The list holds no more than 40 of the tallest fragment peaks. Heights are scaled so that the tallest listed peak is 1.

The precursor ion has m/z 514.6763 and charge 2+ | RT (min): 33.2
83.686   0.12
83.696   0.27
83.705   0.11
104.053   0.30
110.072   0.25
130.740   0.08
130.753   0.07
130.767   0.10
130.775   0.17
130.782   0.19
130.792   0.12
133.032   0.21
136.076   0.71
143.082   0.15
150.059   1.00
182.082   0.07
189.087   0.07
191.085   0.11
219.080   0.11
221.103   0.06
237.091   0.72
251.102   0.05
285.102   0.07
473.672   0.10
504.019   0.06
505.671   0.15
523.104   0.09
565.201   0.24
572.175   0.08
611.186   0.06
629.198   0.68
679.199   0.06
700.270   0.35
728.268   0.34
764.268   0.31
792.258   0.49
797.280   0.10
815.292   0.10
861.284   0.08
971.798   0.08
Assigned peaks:
immonium M: 104.05
immonium H: 110.07
immonium Y: 136.08
y1: 150.06
y2-H2O: 219.08
b2-CH4SO: 221.10
y2: 237.09
internal-YS: 251.10
b2: 285.10
precursor-H2O^2: 505.67
b6-CH4SO: 565.20
b5: 572.18
b6-H2O: 611.19
b6: 629.20
b7-CH4SO: 728.27
a7: 764.27
b7: 792.26
b8-CH4SO: 815.29
b8-H2O: 861.28
ID: HM[Oxidation]DDGGYSM
Probability: 0.99
PTMs: oxidation on M2
Chemical formula: C40H57N11O17S2
Intensity explained: 68%
Bonds covered: 5 of 8
Precursor neutral mass: 1027.338 Da
Residues the ladder does not order: H1-M2, D3-G5

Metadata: Derived from Homo sapiens. The peptides were measured without protease digestion. Acquired on Q Exactive HF.